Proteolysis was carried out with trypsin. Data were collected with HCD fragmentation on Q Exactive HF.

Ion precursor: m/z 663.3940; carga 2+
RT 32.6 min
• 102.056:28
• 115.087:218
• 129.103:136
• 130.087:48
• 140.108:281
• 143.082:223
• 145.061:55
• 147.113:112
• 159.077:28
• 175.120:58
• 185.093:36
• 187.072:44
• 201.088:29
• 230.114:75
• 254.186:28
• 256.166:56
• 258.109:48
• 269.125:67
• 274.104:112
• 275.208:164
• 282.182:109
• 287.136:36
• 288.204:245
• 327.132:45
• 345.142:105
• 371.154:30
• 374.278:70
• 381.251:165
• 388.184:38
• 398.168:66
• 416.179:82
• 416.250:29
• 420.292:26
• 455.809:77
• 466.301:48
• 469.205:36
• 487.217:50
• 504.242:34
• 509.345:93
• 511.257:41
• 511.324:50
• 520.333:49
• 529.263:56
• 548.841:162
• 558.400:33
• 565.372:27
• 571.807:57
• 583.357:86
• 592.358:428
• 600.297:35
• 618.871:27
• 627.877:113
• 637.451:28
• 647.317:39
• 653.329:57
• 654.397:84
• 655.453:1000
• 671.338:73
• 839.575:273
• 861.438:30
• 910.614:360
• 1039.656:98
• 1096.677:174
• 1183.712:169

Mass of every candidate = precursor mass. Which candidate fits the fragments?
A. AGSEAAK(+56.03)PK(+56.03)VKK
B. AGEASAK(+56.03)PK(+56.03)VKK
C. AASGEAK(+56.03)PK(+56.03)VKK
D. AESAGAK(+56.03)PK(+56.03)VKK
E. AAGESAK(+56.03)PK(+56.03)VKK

It's C: AASGEAK(+56.03)PK(+56.03)VKK.

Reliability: very likely
Fragment assignments:
  147.113 y1
  275.208 y2
  374.278 y3
  558.400 y4
  655.453 y5
  839.575 y6
  420.292 y6++
  910.614 y7
  455.809 y7++
  1039.656 y8
  520.333 y8++
  1096.677 y9
  548.841 y9++
  1183.712 y10
  592.358 y10++
  627.877 y11++
  143.082 b2
  230.114 b3
  287.136 b4
  416.179 b5
  487.217 b6
  671.338 b7
  129.103 y1-H2O
  130.087 y1-NH3
  511.324 y8-H2O++
  583.357 y10-H2O++
  618.871 y11-H2O++
  269.125 b4-H2O
  398.168 b5-H2O
  469.205 b6-H2O
  653.329 b7-H2O
  115.087 a2
  388.184 a5
  654.397 p-H2O++
  145.061 int SG
  159.077 int AS
  187.072 int GE
  201.088 int EA
  254.186 int K(+56.03)P-CO
  256.166 int AK(+56.03)
  258.109 int GEA
  274.104 int SGE
  282.182 int K(+56.03)P
  345.142 int ASGE
  381.251 int PK(+56.03)V
  466.301 int K(+56.03)PK(+56.03)
  509.345 int PK(+56.03)VK
  565.372 int K(+56.03)PK(+56.03)V
  102.056 E immonium